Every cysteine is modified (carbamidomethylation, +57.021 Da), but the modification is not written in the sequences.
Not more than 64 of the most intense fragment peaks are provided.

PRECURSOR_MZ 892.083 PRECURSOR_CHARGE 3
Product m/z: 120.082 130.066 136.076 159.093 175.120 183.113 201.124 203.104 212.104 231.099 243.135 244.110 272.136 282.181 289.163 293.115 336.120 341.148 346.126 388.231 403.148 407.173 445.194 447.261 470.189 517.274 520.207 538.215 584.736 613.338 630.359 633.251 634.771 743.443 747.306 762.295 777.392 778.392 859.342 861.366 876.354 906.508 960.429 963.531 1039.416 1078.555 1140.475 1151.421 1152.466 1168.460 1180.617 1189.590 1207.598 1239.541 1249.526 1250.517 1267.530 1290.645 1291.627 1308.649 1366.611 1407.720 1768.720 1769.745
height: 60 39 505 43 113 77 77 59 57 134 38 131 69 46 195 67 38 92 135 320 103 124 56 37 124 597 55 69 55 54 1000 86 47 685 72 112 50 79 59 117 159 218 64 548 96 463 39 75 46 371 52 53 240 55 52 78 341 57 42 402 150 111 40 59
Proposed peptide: WGYPNEEYEVVTEDGYILEVNR 0.99
Modified residues: none
Matched intensity: 88%
From protein: Gastric triacylglycerol lipase (LIPF, P07098)
Observed mass: 2673.227 Da
Stretches of unproven order: W1-G2, P4-E6
Fragment matches:
immonium Y	136.08
immonium W	159.09
y1+	175.12
VT-H2O internal	183.11
VT internal	201.12
TE-CO internal	203.10
PN internal	212.10
TE internal	231.10
LE internal	243.14
b2+	244.11
y2-NH3+	272.14
y2+	289.16
EY internal	293.12
DGY internal	336.12
PNE internal	341.15
TED internal	346.13
y3+	388.23
TEDG internal	403.15
b3+	407.17
VTED internal	445.19
GYIL internal	447.26
PNEE internal	470.19
y4+	517.27
y5-NH3+	613.34
y5+	630.36
PNEEY internal	633.25
y6+	743.44
b6+	747.31
PNEEYE internal	762.30
b7+	876.35
y7+	906.51
y8+	963.53
b8+	1039.42
y9+	1078.56
b9+	1168.46
y10-H2O+	1189.59
y10+	1207.60
a10+	1239.54
b10-H2O+	1249.53
b10+	1267.53
y11-H2O+	1290.65
y11-NH3+	1291.63
y11+	1308.65
b11+	1366.61
y12+	1407.72

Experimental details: The sample analysed here came from Homo sapiens. The fragmentation method was HCD.